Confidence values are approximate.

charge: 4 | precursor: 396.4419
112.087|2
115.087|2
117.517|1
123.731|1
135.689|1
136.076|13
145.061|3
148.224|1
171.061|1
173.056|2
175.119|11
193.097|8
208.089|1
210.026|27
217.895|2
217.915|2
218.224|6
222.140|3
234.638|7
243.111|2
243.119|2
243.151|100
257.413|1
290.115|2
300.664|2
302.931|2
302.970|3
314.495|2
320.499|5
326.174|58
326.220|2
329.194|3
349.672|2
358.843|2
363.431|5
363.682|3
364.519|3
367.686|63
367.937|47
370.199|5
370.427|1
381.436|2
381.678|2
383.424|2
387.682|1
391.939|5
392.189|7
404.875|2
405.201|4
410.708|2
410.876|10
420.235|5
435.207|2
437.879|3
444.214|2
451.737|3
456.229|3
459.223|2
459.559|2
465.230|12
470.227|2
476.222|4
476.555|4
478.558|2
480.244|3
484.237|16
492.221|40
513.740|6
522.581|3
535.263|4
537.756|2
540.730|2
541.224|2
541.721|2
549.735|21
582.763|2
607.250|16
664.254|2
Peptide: DGYRDGYRDGPRR
Estimated confidence: 0.98
Formula: C65H99N25O22
Monoisotopic mass: 1581.7396 Da
Intensity explained: 69%
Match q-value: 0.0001
From protein: Eukaryotic translation initiation factor 4B (EIF4B, P23588)
Position in protein: 235-247
Order not fixed by the main ion series: Y3-R4, G6-R8, G10-R12
Matched peaks: 112.087 -> immonium R-NH3, 136.076 -> immonium Y, 145.061 -> a2, 173.056 -> b2, 175.119 -> y1, 234.638 -> y4-NH3(2+), 243.151 -> y4(2+), 300.664 -> y5(2+), 326.174 -> y8(3+), 364.519 -> y9(3+), 367.686 -> y12(4+), 367.937 -> y12(4+)+i, 370.199 -> y6-NH3(2+), 391.939 -> precursor-H2O(4+), 392.189 -> precursor-NH3(4+), 451.737 -> y7-NH3(2+), 480.244 -> y8-NH3(2+), 492.221 -> b4, 537.756 -> y9-NH3(2+), 540.730 -> b9-H2O(2+), 541.224 -> b9-NH3(2+), 541.721 -> b9-NH3(2+)+i, 549.735 -> b9(2+), 607.250 -> b5

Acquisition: In terms of species, the sample is from Homo sapiens. Recorded for this sample: strain: HEK293; material: cells; extract: FLAG immunoprecipitation. The protein sample was treated with trypsin for digestion. The fragmentation method was HCD, and the measurements were made on Q Exactive HF.